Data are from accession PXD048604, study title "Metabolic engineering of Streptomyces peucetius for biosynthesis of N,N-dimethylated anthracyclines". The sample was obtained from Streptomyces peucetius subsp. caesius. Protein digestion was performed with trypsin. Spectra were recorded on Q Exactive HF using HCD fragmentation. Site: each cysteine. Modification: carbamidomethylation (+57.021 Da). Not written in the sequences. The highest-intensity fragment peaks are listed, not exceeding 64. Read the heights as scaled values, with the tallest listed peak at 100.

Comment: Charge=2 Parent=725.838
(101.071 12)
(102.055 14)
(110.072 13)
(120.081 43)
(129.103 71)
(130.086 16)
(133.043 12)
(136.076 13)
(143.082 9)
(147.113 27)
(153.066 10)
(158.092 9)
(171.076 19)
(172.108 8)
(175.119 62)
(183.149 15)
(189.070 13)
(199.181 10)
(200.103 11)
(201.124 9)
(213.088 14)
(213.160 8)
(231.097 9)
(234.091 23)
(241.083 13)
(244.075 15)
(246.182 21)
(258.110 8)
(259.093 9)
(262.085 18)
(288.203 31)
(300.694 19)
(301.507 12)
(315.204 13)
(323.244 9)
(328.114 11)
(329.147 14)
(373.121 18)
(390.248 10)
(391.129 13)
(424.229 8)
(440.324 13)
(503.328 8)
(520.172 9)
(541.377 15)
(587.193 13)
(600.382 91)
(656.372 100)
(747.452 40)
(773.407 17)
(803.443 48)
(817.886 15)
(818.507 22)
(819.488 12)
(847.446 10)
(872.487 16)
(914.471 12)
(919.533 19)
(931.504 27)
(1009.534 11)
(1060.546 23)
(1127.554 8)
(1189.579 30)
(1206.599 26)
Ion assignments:
ion	m/z
y(6)	656.37
y(1)	175.12
y(7)	803.44
imm(F)	120.08
y(2)	288.20
y(10)	1189.58
y(8)	931.50
y(9)	1060.55
a(2)	234.09
b(2)	262.09
b(3)-18	373.12
b(2)-18	244.08
imm(E)	102.06
b(3)	391.13
imm(Q)	101.07
a(1)	133.04
y(8)-17	914.47
b(4)	520.17
y(1)-17	158.09
Best hit: CTEEQFPAAELR (99%)
Chemical formula: C61H95N17O22S
Calculated monoisotopic mass: 1449.6558 Da
Intensity explained: 41%
Cleavages seen: 7 of 11
Source protein: Exodeoxyribonuclease III (OGH68_30720, A0ABY6IEH3)
Residues: 37-48
Order not fixed by the main ion series: C1-T2, P7-E10
Apparently also in the isolation window: KIVVTPDDGSDETAFPISKR (3+, m/z 725.72): y(3) 390.25, b(4) 440.32, y(4) 503.33, y(5) 600.38, y(6) 747.45, y(8) 919.53, b(11) 1127.55